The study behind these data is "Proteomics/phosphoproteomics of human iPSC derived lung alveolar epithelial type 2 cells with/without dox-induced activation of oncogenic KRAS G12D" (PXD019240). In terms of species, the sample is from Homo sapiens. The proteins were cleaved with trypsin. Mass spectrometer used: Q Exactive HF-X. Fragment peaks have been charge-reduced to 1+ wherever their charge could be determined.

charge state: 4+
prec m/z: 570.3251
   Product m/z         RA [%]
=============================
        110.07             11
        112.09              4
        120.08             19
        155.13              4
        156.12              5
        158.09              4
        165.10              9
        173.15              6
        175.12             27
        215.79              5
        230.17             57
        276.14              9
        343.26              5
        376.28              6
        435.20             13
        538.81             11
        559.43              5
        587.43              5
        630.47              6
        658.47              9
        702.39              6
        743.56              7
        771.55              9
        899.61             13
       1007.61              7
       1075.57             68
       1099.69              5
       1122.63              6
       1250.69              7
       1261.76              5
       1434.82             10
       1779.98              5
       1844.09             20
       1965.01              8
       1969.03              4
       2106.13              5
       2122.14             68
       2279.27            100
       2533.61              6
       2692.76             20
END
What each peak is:
175.12  y1
435.20  y3
587.43  b1
658.47  b2
771.55  b3
899.61  b4
1099.69  b6
1844.09  b11
158.09  y1-NH3
559.43  a1
630.47  a2
743.56  a3
112.09  imm R-NH3
230.17  whole tag
Best hit: [+229.1629]-K[+229.1629]ALQAEQGK[+229.1629]SDMER, very strong, 99%
Molecular formula: C88[13C]12H171N24[15N]3O30S
Calculated monoisotopic mass: 2277.2720 Da
Mass error: -0.3 ppm
Explained intensity: 31%
Bonds covered: 7 of 13
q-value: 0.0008
Protein match: Axonemal dynein light intermediate polypeptide 1 (DNALI1, O14645)
Organism: Homo sapiens
Order not fixed by the main ion series: A5-E6, Q7-D11, M12-E13